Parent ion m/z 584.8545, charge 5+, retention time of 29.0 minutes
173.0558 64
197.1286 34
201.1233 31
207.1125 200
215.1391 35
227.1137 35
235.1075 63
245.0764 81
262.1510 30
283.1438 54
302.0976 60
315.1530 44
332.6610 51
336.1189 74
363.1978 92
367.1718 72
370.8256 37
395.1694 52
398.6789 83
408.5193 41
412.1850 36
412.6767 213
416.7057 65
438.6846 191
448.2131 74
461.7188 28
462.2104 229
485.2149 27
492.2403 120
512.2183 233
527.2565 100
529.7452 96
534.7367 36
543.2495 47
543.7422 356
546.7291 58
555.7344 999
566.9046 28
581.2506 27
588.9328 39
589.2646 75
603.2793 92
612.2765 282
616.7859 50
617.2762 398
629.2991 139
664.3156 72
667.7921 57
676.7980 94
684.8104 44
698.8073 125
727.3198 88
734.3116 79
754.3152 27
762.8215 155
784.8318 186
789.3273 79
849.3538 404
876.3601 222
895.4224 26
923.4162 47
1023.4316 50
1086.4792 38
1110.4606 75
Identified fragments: {"173.06": "internal-GD", "201.12": "internal-IS", "207.11": "internal-SF-CO", "227.11": "b2-NH3", "235.11": "internal-SF", "245.08": "internal-DE", "262.15": "y2", "302.10": "internal-GDE", "315.15": "y5 2+", "332.66": "b6 2+", "336.12": "internal-YGD", "363.20": "y3", "370.83": "y9 3+", "395.17": "y6 2+", "408.52": "y10 3+", "412.68": "b7 2+", "438.68": "y7 2+", "462.21": "b8 2+", "485.21": "b12 3+", "492.24": "y4", "512.22": "y8 2+", "527.26": "b5", "534.74": "b9-H2O 2+", "543.74": "b9 2+", "546.73": "y9-H2O 2+", "555.73": "y9 2+", "581.25": "prec-H2O 5+", "612.28": "y10 2+", "617.28": "b10 2+", "629.30": "y5", "664.32": "b6", "667.79": "y11-H2O 2+", "676.80": "y11 2+", "698.81": "b11 2+", "727.32": "b12 2+", "734.31": "y12 2+", "754.32": "y13-NH3 2+", "762.82": "y13 2+", "784.83": "b13 2+", "789.33": "y6", "849.35": "b14 2+", "876.36": "y7", "895.42": "a8", "923.42": "b8", "1023.43": "y8", "1086.48": "b9", "1110.46": "y9"}
Possible peptides:
1. SRPAN[Deamidated]HC[Carbamidomethyl]VYFYGDEISFSC[Carbamidomethyl]HETSR - 0.95
Elemental formula: C125H178N36O42S2
Bonds covered: 18 of 23
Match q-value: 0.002

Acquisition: Sample details: material: plasma. The sample was digested using trypsin. The fragmentation method was HCD.